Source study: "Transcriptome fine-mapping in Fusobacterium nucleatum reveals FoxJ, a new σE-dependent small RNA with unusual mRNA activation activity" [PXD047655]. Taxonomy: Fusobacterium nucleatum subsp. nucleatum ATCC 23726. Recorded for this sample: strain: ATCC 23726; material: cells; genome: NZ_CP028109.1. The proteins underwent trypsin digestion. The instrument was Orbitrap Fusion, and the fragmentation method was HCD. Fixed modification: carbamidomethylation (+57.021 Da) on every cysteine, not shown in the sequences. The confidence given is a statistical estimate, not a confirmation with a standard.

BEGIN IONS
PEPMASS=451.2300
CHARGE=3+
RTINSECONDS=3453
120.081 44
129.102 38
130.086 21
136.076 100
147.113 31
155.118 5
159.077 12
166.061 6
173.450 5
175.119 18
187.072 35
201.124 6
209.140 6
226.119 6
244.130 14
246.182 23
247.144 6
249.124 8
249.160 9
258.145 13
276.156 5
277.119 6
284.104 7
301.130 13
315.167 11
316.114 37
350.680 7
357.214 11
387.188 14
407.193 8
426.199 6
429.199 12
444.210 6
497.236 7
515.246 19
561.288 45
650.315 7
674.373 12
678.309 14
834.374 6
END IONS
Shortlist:
- KDAEAYLGEEVK, probability 99%
PTMs: none
Elemental formula: C59H94N14O22
Error: +1.1 ppm
Share of listed intensity explained: 72%
Bonds covered: 8 of 11
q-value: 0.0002
Species: Fusobacterium nucleatum
Fragment annotation: 129.102 (y1-H2O), 130.086 (y1-NH3), 136.076 (immonium Y), 147.113 (y1), 159.077 (int. DA-CO), 187.072 (int. DA), 226.119 (b2-H2O), 244.130 (b2), 246.182 (y2), 249.124 (b5-H2O 2+), 315.167 (b3), 316.114 (int. DAE), 357.214 (y3-H2O), 426.199 (b4-H2O), 429.199 (int. LGEE), 444.210 (b4), 497.236 (b5-H2O), 515.246 (b5), 561.288 (y5), 650.315 (a6), 674.373 (y6), 678.309 (b6)